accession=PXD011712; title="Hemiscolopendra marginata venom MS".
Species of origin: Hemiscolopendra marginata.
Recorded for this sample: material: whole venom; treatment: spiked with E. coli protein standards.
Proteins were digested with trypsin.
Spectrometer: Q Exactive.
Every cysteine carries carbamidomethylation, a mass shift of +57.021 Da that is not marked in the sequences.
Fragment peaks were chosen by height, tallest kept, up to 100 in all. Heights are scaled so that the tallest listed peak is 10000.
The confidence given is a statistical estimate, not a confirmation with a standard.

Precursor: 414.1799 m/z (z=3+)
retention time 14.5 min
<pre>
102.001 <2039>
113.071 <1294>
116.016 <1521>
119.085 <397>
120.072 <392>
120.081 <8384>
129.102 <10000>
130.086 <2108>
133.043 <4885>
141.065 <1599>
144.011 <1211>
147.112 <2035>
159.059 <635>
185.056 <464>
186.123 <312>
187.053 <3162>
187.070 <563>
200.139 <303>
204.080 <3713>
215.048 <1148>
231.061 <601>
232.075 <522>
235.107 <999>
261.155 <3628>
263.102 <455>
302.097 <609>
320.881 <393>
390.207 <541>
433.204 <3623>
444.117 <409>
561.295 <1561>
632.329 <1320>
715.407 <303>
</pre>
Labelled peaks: 147.11 -> y(1) +K | 261.16 -> y(3) +GG | 433.20 -> y(5) +GD | 561.30 -> y(6) +K | 632.33 -> y(7) +A | 390.21 -> y(8)++ +F | 232.08 -> b(2) +CA | 129.10 -> y(1)-H2O | 130.09 -> y(1)-NH3 | 186.12 -> y(2)-H2O | 444.12 -> b(4)-H2O | 133.04 -> a(1) | 204.08 -> a(2) | 187.07 -> internal-AD | 200.14 -> internal-AK | 231.06 -> internal-DD | 235.11 -> internal-DF-CO | 263.10 -> internal-DF | 302.10 -> internal-ADD | 120.08 -> immonium F
Potential peptides: {"CADDFAKGDGGK": "secure"}
Modifications: only the fixed ones; Chemical formula: C50H77N15O20S; Intensity explained: 76%; Backbone bonds with an ion: 7 of 11